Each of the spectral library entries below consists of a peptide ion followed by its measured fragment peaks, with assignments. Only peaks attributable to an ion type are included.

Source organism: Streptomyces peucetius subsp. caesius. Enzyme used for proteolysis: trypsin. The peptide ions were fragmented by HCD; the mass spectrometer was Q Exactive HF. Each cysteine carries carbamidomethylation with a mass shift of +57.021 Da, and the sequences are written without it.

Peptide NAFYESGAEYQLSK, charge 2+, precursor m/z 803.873
'120.081': 100 "Imm-F"
'129.103': 28 "y1-H2O"
'130.087': 5 "y1-NH3"
'136.076': 37 "Imm-Y"
'147.112': 8 "y1"
'158.093': 41 "a2"
'186.088': 35 "b2"
'234.145': 12 "y2"
'258.110': 5 "internal GAE"
'265.119': 5 "internal YE-CO"
'283.145': 26 "internal FY-CO"
'292.129': 10 "internal YQ"
'293.111': 9 "internal YE"
'305.162': 5 "a3"
'311.139': 11 "internal FY"
'315.146': 12 "b3-H2O"
'316.129': 12 "b3-NH3"
'333.156': 69 "b3"
'347.229': 12 "y3"
'421.173': 6 "internal EYQ"
'458.265': 6 "y4-NH3"
'475.290': 10 "y4"
'638.351': 15 "y5"
'767.395': 9 "y6"
'838.436': 5 "y7"
'895.451': 19 "y8"
'982.487': 32 "y9"
'1093.518': 9 "y10-H2O"
'1111.527': 26 "y10"
'1274.597': 24 "y11"
'1421.654': 8 "y12"
Reliability: 0.99

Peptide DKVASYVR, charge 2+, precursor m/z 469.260
'72.082': 33 "Imm-V"
'84.081': 35 "Imm-K-NH3"
'112.087': 7 "Imm-R-NH3"
'136.076': 17 "Imm-Y"
'175.119': 52 "y1"
'226.119': 58 "b2-H2O"
'244.129': 33 "b2"
'325.188': 20 "b3-H2O"
'343.197': 21 "b3"
'411.746': 9 "y7++"
'524.286': 25 "y4"
'595.321': 100 "y5"
'694.388': 75 "y6"
Reliability: 0.99

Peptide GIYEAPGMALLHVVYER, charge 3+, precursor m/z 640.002
'136.076': 100 "Imm-Y"
'143.118': 41 "a2"
'155.082': 30 "internal PG"
'171.113': 10 "b2"
'175.119': 30 "y1"
'265.118': 31 "internal YE-CO"
'286.121': 16 "internal PGM"
'293.113': 37 "internal YE"
'334.175': 9 "b3"
'357.160': 21 "internal APGM"
'364.151': 7 "internal YEA"
'401.714': 9 "y6++"
'467.227': 10 "y3"
'470.241': 16 "internal PGMAL"
'566.293': 20 "y4"
'583.324': 7 "internal PGMALL"
'644.350': 7 "y11++"
'665.362': 32 "y5"
'692.874': 31 "y12++"
'728.391': 10 "y13++"
'802.421': 49 "y6"
'915.503': 30 "y7"
'1028.589': 23 "y8"
'1099.631': 16 "y9"
'1287.680': 13 "y11"
'1384.745': 12 "y12"
Reliability: 0.99